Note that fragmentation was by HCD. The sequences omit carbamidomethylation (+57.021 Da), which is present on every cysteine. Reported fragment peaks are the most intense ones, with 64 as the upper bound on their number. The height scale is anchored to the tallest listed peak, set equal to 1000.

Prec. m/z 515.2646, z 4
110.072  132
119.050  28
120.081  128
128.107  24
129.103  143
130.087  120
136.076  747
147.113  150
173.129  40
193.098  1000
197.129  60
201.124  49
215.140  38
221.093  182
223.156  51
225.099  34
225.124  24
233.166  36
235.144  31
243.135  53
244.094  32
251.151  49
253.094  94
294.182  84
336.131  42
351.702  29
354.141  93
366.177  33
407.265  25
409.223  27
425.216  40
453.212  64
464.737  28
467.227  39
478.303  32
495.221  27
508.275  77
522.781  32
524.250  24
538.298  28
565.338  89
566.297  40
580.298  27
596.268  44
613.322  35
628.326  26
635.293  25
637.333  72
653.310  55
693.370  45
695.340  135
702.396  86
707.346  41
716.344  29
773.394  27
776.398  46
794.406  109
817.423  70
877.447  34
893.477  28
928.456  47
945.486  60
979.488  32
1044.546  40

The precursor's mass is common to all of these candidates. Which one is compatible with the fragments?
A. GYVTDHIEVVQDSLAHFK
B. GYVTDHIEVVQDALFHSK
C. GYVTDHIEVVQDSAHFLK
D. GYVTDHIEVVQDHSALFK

GYVTDHIEVVQDHSALFK (D).

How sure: firm, 99%
Assigned peaks:
y1+: 147.113
y2+: 294.182
y3+: 407.265
y4+: 478.303
y5+: 565.338
y6+: 702.396
y6++: 351.702
y7+: 817.423
y8+: 945.486
y9+: 1044.546
y9++: 522.781
y12++: 693.370
y13+++: 508.275
y15+++: 580.298
y16+++: 613.322
b2+: 221.093
y1-H2O+: 129.103
y1-NH3+: 130.087
y8-NH3+: 928.456
y8-NH3++: 464.737
y11-NH3++: 628.326
a2+: 193.098
int. VT-CO: 173.129
int. VT: 201.124
int. IE-CO: 215.140
int. HI-CO: 223.156
int. HS: 225.099
int. IE-H2O: 225.124
int. IE: 243.135
int. QD: 244.094
int. HI: 251.151
int. DH: 253.094
int. TDH-H2O: 336.131
int. TDH: 354.141
int. DHI: 366.177
int. HSAL: 409.223
int. VTDH: 453.212
int. TDHI: 467.227
int. DHIE: 495.221
H immonium: 110.072
F immonium: 120.081
Y immonium: 136.076